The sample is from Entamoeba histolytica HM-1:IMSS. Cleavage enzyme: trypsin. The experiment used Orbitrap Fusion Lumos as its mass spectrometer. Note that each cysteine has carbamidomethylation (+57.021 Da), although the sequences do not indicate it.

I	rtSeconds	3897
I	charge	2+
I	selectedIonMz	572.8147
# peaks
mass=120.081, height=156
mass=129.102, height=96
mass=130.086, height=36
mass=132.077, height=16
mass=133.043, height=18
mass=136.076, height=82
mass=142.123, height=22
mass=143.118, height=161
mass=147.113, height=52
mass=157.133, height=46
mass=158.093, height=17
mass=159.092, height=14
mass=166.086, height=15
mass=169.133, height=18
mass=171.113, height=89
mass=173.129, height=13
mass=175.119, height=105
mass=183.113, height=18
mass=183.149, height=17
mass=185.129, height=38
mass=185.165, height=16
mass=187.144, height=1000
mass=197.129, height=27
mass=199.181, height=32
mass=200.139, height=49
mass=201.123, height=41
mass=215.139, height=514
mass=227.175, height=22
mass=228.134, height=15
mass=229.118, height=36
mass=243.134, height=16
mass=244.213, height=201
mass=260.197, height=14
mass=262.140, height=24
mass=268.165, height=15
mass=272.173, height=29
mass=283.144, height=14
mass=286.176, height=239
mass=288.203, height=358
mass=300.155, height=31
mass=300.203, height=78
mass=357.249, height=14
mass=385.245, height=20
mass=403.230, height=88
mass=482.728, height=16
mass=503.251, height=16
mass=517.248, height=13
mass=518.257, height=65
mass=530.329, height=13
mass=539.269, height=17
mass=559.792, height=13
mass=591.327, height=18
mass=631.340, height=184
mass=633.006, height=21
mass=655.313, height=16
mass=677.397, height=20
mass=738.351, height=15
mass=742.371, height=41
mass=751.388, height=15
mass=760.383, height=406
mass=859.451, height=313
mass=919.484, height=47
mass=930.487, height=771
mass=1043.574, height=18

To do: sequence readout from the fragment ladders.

From precursor m/z 572.8147 and charge 2+, the neutral mass comes to 1143.615 Da.

Starting from water plus a proton (19.018), the y series reads from the C-terminus:
y1 175.119: +156.101 = R
y2 288.203: +113.084 = L/I
y3 403.230: +115.027 = D
y4 518.257: +115.027 = D
y5 631.340: +113.083 = L/I
y6 760.383: +129.043 = E
y7 859.451: +99.068 = V
y8 930.487: +71.036 = A
y9 1043.574: +113.087 = L/I
From the final y ion to the full peptide (MH+): 101.05 = T

Reading from the N-terminal end, the b series starts at a proton (1.007):
b2 215.139: +214.132 = a gap consistent with L/I + T
b3 286.176: +71.037 = A
b4 385.245: +99.069 = V

Match = TLAVELDDLR, mass (calc.) = 1143.614 Da. The masses do not tell L from I, so that choice is not read from the ladders.

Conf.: 99%
What each peak is:
- 175.119: y1
- 288.203: y2
- 403.230: y3
- 518.257: y4
- 631.340: y5
- 760.383: y6
- 859.451: y7
- 930.487: y8
- 1043.574: y9
- 215.139: b2
- 286.176: b3
- 385.245: b4
- 158.093: y1-NH3
- 742.371: y6-H2O
- 197.129: b2-H2O
- 268.165: b3-H2O
- 187.144: a2
- 357.249: a4
- 143.118: AV-CO internal
- 157.133: LA-CO internal
- 171.113: AV internal
- 185.129: LA internal
- 201.123: VE-CO internal
- 229.118: VE internal
- 243.134: EL internal
- 300.155: AVE internal